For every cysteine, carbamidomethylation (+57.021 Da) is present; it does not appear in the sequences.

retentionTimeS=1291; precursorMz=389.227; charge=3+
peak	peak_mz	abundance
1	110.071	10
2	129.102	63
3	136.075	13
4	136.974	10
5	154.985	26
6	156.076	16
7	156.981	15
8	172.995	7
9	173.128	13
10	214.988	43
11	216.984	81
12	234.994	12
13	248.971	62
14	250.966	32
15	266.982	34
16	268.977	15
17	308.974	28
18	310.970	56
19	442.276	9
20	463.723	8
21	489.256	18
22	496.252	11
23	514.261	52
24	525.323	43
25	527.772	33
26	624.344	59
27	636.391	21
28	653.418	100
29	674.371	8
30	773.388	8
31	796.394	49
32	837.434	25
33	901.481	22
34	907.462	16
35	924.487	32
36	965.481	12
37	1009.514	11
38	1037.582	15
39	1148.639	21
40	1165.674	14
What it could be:
- KLKGDYRTGK (90%)
Modifications: none; Calculated mass: 1164.6615 Da; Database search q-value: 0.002; Protein: Midasin (MDN1, Q9NU22); Location: 5342-5351; Observed mass: 1164.659 Da
Ions assigned: 129.102 y1-H2O; 624.344 y5; 796.394 y7; 924.487 y8; 907.462 y8-NH3; 1037.582 y9; 1165.674 prec; 136.075 Imm-Y

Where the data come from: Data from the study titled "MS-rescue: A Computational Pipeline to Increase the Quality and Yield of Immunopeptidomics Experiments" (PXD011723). The biological material was derived from Homo sapiens. Experimental condition: strain: Jurkat; material: cells; health: T-cell acute lymphoblastic leukemia; treatment: lysis with sodium deoxycholate; dose: 0.25% (w/v); extract: HLA class I immunoprecipitation (W6/32); fraction: pooled even fractions. Was there a digestion step? No, the peptides were measured without protease treatment. Spectrometer: Orbitrap Fusion Lumos.